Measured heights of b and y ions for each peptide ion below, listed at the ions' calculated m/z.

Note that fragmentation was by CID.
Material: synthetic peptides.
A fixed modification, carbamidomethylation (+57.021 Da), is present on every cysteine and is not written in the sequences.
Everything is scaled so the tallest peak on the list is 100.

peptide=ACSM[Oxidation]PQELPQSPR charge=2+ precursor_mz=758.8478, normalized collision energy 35
232.075 1 b2
272.172 4 y2
319.107 1 b3
349.203 1 y6^2
359.204 5 y3
466.142 9 b4
477.754 1 y8^2
487.262 1 y4
526.280 9 y9^2
563.195 1 b5
584.315 100 y5
599.798 4 y10^2
643.314 7 y11^2
691.254 3 b6
697.399 20 y6
723.329 2 y12^2
820.296 9 b7
826.442 7 y7
933.380 48 b8
954.500 1 y8
1030.433 1 b9
1051.553 56 y9
1158.492 6 b10
1198.589 2 y10
1245.524 7 b11
1285.620 5 y11
1342.577 1 b12

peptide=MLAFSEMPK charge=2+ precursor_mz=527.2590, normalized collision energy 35
244.166 5 y2
245.132 24 b2
296.144 1 y5^2
316.169 14 b3
369.678 1 y6^2
375.206 3 y3
405.197 1 y7^2
461.739 2 y8^2
463.237 5 b4
504.249 4 y4
550.269 1 b5
591.281 16 y5
679.312 2 b6
738.349 26 y6
809.386 100 y7
810.352 28 b7
907.405 1 b8
922.470 10 y8

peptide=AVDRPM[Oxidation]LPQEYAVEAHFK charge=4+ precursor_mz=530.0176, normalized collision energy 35
171.113 39 b2
211.111 2 y5^3
216.124 1 y3^2
221.624 2 b4^2
244.134 3 y6^3
251.642 1 y4^2
270.150 3 b5^2
286.140 4 b3
294.181 9 y2
316.164 2 y5^2
322.168 1 y8^3
343.668 10 b6^2
365.182 2 y9^3
365.698 11 y6^2
400.210 52 b7^2
401.216 18 y7^2
407.868 4 y10^3
431.240 5 y3
442.241 8 b4
448.737 5 b8^2
477.914 7 y12^3
482.748 15 y8^2
502.277 31 y4
512.766 79 b9^2
539.294 2 b5
547.269 9 y9^2
577.287 27 b10^2
608.630 3 b16^3
631.320 28 y5
649.652 19 y16^3
657.652 3 b17^3
658.819 21 b11^2
659.825 71 y11^2
682.675 100 y17^3
686.329 24 b6
694.337 29 b12^2
716.367 12 y12^2
730.388 24 y6
743.872 9 b13^2
789.885 2 y13^2
799.413 18 b7
801.425 18 y7
808.393 2 b14^2
838.411 11 y14^2
896.466 1 b8
912.441 3 b16^2
916.462 1 y15^2
964.489 5 y8
973.975 1 y16^2
985.975 1 b17^2
1024.524 1 b9
1093.531 2 y9
1153.567 1 b10
1221.590 1 y10
1318.643 1 y11

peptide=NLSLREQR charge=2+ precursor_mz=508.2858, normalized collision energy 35
175.119 7 y1
228.134 7 b2
294.664 1 y4^2
303.178 92 y2
315.166 2 b3
351.206 3 y5^2
357.201 1 b6^2
394.722 6 y6^2
421.230 1 b7^2
428.250 1 b4
432.220 6 y3
451.264 5 y7^2
584.352 8 b5
588.321 1 y4
701.405 1 y5
713.394 100 b6
788.437 3 y6
841.453 15 b7

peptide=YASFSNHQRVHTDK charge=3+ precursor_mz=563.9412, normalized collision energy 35
182.097 1 y3^2
235.108 9 b2
250.627 1 y4^2
262.140 1 y2
300.161 1 y5^2
322.140 2 b3
363.187 1 y3
378.212 1 y6^2
442.241 2 y7^2
468.204 1 b8^2
469.208 1 b4
500.246 1 y4
510.770 2 y8^2
546.255 3 b9^2
556.240 5 b5
567.792 1 y9^2
595.789 1 b10^2
599.315 1 y5
611.308 5 y10^2
664.318 2 b11^2
670.283 1 b6
684.842 16 y11^2
714.842 1 b12^2
728.358 100 y12^2
755.416 6 y6
763.877 23 y13^2
772.355 12 b13^2
807.342 1 b7
883.474 1 y7
935.401 1 b8
1020.533 1 y8
1091.502 1 b9
1134.576 1 y9
1190.570 1 b10
1221.608 1 y10
1428.677 1 b12

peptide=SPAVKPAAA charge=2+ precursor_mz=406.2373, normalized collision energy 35
161.092 6 y2
185.092 40 b2
229.142 1 y5^2
232.129 1 y3
256.129 35 b3
290.676 1 b6^2
314.195 19 y7^2
326.195 8 b7^2
329.182 22 y4
355.198 44 b4
361.713 41 b8^2
362.721 100 y8^2
457.277 68 y5
483.293 3 b5
556.345 48 y6
580.345 1 b6
627.382 100 y7
651.382 11 b7
722.420 28 b8
724.435 1 y8

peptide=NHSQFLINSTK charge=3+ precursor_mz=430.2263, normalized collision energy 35
147.113 2 y1
168.100 1 y3^2
170.074 1 b3^2
225.121 5 y4^2
234.104 3 b4^2
248.160 1 y2
252.109 1 b2
281.663 16 y5^2
307.638 15 b5^2
335.193 4 y3
338.205 17 y6^2
339.141 7 b3
364.180 95 b6^2
411.740 56 y7^2
420.722 97 b7^2
449.235 35 y4
467.200 26 b4
477.743 3 b8^2
519.285 12 y9^2
521.259 3 b9^2
562.320 100 y5
587.814 4 y10^2
614.268 41 b5
675.404 18 y6
727.352 14 b6
822.472 1 y7
840.436 1 b7

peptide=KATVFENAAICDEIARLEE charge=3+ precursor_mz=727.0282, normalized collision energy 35
277.103 3 y2
338.687 1 b6^2
365.708 1 y6^2
390.187 4 y3
400.255 1 b4
430.230 1 y7^2
431.227 1 b8^2
466.745 1 b9^2
523.287 3 b10^2
546.288 11 y4
547.324 4 b5
567.758 3 y9^2
603.303 4 b11^2
617.325 11 y5
624.300 3 y10^2
660.816 3 b12^2
676.366 2 b6
695.338 2 y12^2
781.880 9 b14^2
790.409 1 b7
817.398 12 b15^2
859.452 2 y7
861.446 1 b8
890.415 1 y15^2
895.449 55 b16^2
932.484 3 b9
951.991 59 b17^2
974.479 3 y8
990.473 1 y17^2
1016.512 100 b18^2
1025.991 2 y18^2
1045.568 3 b10
1134.510 2 y9
1205.598 1 b11
1247.594 1 y10
1318.631 1 y11
1320.625 1 b12
1449.668 1 b13

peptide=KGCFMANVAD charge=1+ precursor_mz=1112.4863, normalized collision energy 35
418.193 1 y4
489.230 1 y5
493.223 1 b4
624.263 16 b5
695.300 24 b6
767.339 3 y7
809.343 31 b7
908.412 52 b8
927.370 2 y8
979.449 100 b9

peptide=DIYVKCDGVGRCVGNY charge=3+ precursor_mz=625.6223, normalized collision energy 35
182.081 6 y1
229.118 8 b2
296.124 4 y2
310.176 1 b5^2
353.146 8 y3
390.191 1 b6^2
392.182 5 b3
413.187 5 y7^2
452.214 2 y4
476.216 3 b8^2
491.232 7 y9^2
491.250 7 b4
525.750 14 b9^2
548.746 2 y10^2
554.261 4 b10^2
612.245 7 y5
619.345 6 b5
632.311 1 b11^2
692.808 3 y12^2
712.326 6 b12^2
742.343 16 y13^2
761.861 59 b13^2
768.346 2 y6
779.376 3 b6
790.371 20 b14^2
823.874 100 y14^2
825.367 31 y7
880.416 1 y15^2
894.403 2 b7
924.436 1 y8
951.424 4 b8
981.457 1 y9
1050.492 4 b9
1096.484 1 y10
1107.514 1 b10
1256.515 1 y11
1263.615 1 b11

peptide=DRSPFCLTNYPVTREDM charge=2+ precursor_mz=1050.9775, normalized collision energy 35
359.167 1 b3
394.128 1 y3
456.220 1 b4
489.229 1 b8^2
546.251 1 b9^2
550.229 2 y4
562.756 1 y9^2
603.289 1 b5
613.280 1 y10^2
627.782 1 b10^2
651.277 3 y5
676.309 1 b11^2
750.345 1 y6
763.319 1 b6
776.367 1 b13^2
823.371 1 y13^2
847.398 17 y7
854.417 7 b14^2
876.403 3 b7
915.413 1 y15^2
918.939 64 b15^2
977.451 38 b8
993.464 100 y16^2
1010.461 8 y8
1091.494 6 b9
1124.504 4 y9
1225.552 7 y10
1254.557 11 b10
1338.636 3 y11
1351.610 1 b11
1450.678 4 b12
1498.667 2 y12
1551.726 1 b13
1645.735 1 y13
1707.827 1 b14
1742.788 5 y14
1829.820 3 y15
1836.870 1 b15

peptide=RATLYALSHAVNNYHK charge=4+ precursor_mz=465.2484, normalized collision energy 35
147.113 1 y1
165.100 1 b3^2
221.642 1 b4^2
224.121 1 y3^2
228.146 2 b2
258.801 1 y6^3
281.143 1 y4^2
282.480 1 y7^3
284.172 2 y2
303.174 4 b5^2
328.167 4 y8^3
329.193 14 b3
338.522 9 b9^3
338.692 9 b6^2
357.177 8 y9^3
362.201 1 b10^3
387.698 2 y6^2
394.872 26 y10^3
395.224 26 b11^3
395.235 26 b7^2
418.551 35 y11^3
423.217 4 y7^2
433.239 2 b12^3
438.751 5 b8^2
442.277 100 b4
447.235 8 y3
471.253 1 b13^3
472.905 13 y12^3
491.746 32 y8^2
507.280 2 b9^2
510.600 1 y13^3
535.262 47 y9^2
542.799 8 b10^2
544.283 3 y14^3
561.278 6 y4
567.962 1 y15^3
571.294 13 b15^3
591.804 69 y10^2
592.333 61 b11^2
605.341 41 b5
627.323 90 y11^2
649.354 4 b12^2
675.321 6 y5
676.378 30 b6
706.376 5 b13^2
708.855 44 y12^2
765.397 1 y13^2
774.389 4 y6
787.907 3 b14^2
789.462 3 b7
815.920 1 y14^2
845.426 6 y7
856.437 1 b15^2
876.494 1 b8
982.485 1 y8
1013.553 1 b9
1069.517 1 y9